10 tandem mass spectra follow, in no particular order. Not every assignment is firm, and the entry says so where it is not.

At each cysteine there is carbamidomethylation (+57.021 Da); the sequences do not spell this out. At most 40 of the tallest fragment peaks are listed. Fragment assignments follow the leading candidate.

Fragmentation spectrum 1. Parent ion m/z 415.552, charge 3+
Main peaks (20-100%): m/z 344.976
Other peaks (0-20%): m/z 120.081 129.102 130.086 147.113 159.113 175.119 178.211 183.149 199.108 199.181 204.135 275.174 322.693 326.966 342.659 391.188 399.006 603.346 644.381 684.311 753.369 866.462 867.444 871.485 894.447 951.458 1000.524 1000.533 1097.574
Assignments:
  147.113 y1
  204.135 y2
  159.113 y3++
  871.485 y7
  1000.524 y8
  1097.574 y9
  129.102 y1-H2O
  130.086 y1-NH3
  684.311 internal PEDRW
  120.081 imm(F)
Match: FPEDRWPIGK (almost certain)
PTMs: none
Backbone bonds with an ion: 6 of 9
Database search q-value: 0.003
Precursor neutral mass: 1243.634 Da

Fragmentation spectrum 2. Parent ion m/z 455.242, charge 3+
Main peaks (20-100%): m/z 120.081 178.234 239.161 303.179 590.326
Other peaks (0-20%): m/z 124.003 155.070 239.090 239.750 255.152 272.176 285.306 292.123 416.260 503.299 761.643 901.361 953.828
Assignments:
  303.179 y3
  416.260 y4
  503.299 y5
  590.326 y6
  272.176 a2
  120.081 imm(F)
Match: WLGAGAAFSSLAGR (highly likely)
PTMs: none
Backbone bonds with an ion: 4 of 13
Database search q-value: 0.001
Precursor neutral mass: 1362.704 Da

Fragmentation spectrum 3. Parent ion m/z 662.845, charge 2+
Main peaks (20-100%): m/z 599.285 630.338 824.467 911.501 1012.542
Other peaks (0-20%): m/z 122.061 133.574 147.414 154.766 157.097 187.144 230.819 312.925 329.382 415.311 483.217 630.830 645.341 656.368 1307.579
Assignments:
  656.368 y6
  824.467 y8
  911.501 y9
  1012.542 y10
  483.217 b5-H2O
  157.097 a2
Match: SPQTSPAPEAALR (highly likely)
PTMs: none
Backbone bonds with an ion: 4 of 12
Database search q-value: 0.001
Precursor neutral mass: 1323.675 Da

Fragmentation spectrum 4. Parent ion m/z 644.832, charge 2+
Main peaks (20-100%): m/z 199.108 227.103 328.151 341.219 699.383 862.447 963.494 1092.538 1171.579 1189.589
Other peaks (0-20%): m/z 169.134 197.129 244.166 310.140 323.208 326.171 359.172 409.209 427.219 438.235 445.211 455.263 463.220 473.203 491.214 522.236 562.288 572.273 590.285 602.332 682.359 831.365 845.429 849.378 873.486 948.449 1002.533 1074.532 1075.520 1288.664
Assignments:
  244.166 y2
  341.219 y3
  455.263 y4
  602.332 y5
  699.383 y6
  862.447 y7
  963.494 y8
  1092.538 y9
  1189.589 y10
  197.129 b2
  326.171 b3
  427.219 b4
  590.285 b5
  948.449 b8
  323.208 y3-H2O
  438.235 y4-NH3
  682.359 y6-NH3
  845.429 y7-NH3
  1074.532 y9-H2O
  1075.520 y9-NH3
  1171.579 y10-H2O
  409.209 b4-H2O
  572.273 b5-H2O
  169.134 a2
  562.288 a5
  1288.664 precursor
  199.108 internal PE-CO
  227.103 internal PE
  310.140 internal PET-H2O
  328.151 internal PET
  359.172 internal PFN
  491.214 internal PETY
  522.236 internal YPFN
Match: VPETYPFNPPK (almost certain)
PTMs: none
Backbone bonds with an ion: 9 of 10
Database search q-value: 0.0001
Precursor neutral mass: 1287.649 Da

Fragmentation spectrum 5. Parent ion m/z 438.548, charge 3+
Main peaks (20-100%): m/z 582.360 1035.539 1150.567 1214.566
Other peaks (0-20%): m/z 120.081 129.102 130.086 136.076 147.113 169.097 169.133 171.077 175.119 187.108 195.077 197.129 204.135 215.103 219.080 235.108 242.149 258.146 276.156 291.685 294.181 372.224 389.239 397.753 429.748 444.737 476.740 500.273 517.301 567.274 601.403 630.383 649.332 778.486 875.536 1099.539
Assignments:
  175.119 y1
  649.332 y5
  476.740 y7++
  1099.539 y8
  1214.566 y9
  215.103 b2
  444.737 y7-CH4SO++
  1035.539 y8-CH4SO
  1150.567 y9-CH4SO
  187.108 a2
  120.081 imm(F)
Match: VDFM[+15.9949]RPETFR (almost certain)
PTMs: oxidation on M4
Backbone bonds with an ion: 5 of 9
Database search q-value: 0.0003
Precursor neutral mass: 1312.622 Da

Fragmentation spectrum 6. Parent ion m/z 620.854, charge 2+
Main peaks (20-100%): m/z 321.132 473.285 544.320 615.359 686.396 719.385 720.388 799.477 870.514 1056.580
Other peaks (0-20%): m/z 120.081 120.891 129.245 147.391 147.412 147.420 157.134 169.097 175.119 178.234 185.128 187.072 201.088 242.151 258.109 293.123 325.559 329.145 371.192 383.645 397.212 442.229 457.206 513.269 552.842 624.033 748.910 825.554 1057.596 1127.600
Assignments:
  175.119 y1
  615.359 y6
  686.396 y7
  1056.580 y11
  185.128 b2
  157.134 a2
  242.151 internal AVA
  371.192 internal EAVA
Match: ALEAVAAQVAAAR (about even)
Precursor neutral mass: 1239.693 Da

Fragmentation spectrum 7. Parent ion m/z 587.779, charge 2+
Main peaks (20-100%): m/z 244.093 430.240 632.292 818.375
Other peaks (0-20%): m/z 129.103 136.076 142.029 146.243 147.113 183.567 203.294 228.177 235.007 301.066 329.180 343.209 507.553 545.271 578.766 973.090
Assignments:
  343.209 y3
  430.240 y4
  545.271 y5
  632.292 y6
  818.375 y7
  244.093 b3
  578.766 precursor-H2O++
Match: AGDLWSDSPAR (almost certain)
PTMs: none
Backbone bonds with an ion: 6 of 10
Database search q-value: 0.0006
Precursor neutral mass: 1173.543 Da

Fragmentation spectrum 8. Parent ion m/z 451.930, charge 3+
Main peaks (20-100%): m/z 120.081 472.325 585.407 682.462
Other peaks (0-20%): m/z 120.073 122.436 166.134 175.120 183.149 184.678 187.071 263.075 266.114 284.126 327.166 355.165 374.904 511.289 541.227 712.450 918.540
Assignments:
  175.120 y1
  472.325 y4
  585.407 y5
  682.462 y6
  284.126 b3-H2O
  355.165 b4-H2O
  541.227 b6-H2O
  187.071 internal GE
Match: ETAAGELPLALLR (highly likely)
PTMs: none
Backbone bonds with an ion: 4 of 12
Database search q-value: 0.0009
Precursor neutral mass: 1352.768 Da

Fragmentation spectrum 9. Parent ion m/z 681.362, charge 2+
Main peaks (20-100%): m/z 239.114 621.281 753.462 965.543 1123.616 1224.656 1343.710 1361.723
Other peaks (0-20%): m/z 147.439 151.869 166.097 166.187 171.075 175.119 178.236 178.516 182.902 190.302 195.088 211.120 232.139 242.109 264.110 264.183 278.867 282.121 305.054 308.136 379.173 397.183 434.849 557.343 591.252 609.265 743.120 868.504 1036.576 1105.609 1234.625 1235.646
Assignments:
  175.119 y1
  557.343 y5
  753.462 y7
  868.504 y8
  965.543 y9
  1036.576 y10
  1123.616 y11
  1224.656 y12
  239.114 b2
  397.183 b4
  609.265 b6
  1105.609 y11-H2O
  308.136 b3-H2O
  379.173 b4-H2O
  591.252 b6-H2O
  211.120 a2
  1361.723 precursor
Match: HTSAPDPVPATIR (almost certain)
PTMs: none
Backbone bonds with an ion: 8 of 12
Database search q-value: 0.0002
Precursor neutral mass: 1360.709 Da

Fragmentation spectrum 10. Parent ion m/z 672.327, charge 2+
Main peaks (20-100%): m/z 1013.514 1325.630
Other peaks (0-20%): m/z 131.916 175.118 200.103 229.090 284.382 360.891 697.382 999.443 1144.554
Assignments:
  175.118 y1
  697.382 y7
  1013.514 y11
  1144.554 y12
  200.103 b2
  999.443 b11
Match: QAMSGATHSAGGLR (highly likely)
PTMs: none
Backbone bonds with an ion: 5 of 13
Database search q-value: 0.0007
Precursor neutral mass: 1342.639 Da

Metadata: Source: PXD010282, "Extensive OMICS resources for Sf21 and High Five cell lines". Species in the dataset: Spodoptera frugiperda and Trichoplusia ni. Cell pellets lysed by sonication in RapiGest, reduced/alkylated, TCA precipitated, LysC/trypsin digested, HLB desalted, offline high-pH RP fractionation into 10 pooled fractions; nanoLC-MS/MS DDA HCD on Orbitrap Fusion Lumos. Digestion enzyme: trypsin. The peak lists were processed by MaxQuant, which moves fragments of known charge to their 1+ m/z.